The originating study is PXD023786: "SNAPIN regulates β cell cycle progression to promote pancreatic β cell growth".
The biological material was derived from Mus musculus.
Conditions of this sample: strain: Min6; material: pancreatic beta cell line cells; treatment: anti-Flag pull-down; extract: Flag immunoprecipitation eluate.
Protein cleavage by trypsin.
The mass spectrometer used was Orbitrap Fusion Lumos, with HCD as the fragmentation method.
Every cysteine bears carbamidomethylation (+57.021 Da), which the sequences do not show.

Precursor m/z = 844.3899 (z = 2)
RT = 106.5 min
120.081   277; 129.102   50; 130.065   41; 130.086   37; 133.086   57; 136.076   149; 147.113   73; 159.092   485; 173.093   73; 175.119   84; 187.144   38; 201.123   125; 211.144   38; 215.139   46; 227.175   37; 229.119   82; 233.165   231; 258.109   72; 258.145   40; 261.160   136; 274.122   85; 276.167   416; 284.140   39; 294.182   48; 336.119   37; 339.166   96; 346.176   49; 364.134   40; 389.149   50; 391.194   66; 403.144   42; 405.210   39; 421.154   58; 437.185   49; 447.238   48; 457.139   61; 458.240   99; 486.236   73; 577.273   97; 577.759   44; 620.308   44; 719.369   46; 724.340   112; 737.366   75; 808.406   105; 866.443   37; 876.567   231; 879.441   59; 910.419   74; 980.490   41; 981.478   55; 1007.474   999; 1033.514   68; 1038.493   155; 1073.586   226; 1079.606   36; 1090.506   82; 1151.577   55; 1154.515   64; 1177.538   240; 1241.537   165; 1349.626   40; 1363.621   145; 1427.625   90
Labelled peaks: 175.119 [y1 +R] | 276.167 [y2 +T] | 391.194 [y3 +D] | 577.273 [y4 +W] | 724.340 [y5 +F] | 910.419 [y6 +W] | 1007.474 [y7 +P] | 1154.515 [y8 +M[Oxidation]] | 577.759 [y8^2] | 1241.537 [y9 +S] | 1427.625 [y10 +W] | 261.160 [b2 +FL] | 447.238 [b3 +W] | 1090.506 [y8-CH4SO] | 1177.538 [y9-CH4SO] | 1363.621 [y10-CH4SO] | 233.165 [a2] | 284.140 [int PW] | 403.144 [int WSM[Oxidation]-H2O] | 421.154 [int WSM[Oxidation]] | 120.081 [imm F] | 159.092 [imm W]
Candidates, best first:
#1 FLWSM[Oxidation]PWFWDTR (prob. 99%)
PTMs: oxidation on M5
Calculated mass: 1686.7653 Da
Precursor mass error: -0.0 ppm
Intensity explained: 57%
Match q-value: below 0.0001
From protein: Ceramide synthase 5 (Cers5, Q9D6K9)
Protein's organism: Mus musculus
Measured neutral mass: 1686.765 Da
Looks chimeric with: ILQSSSEVGYDAMLGDFVNMVEK/3 at m/z 844.74, with 147.113 [y1] | 227.175 [b2] | 620.308 [y5] | 866.443 [y7] | 1038.493 [y9] | 1151.577 [y10]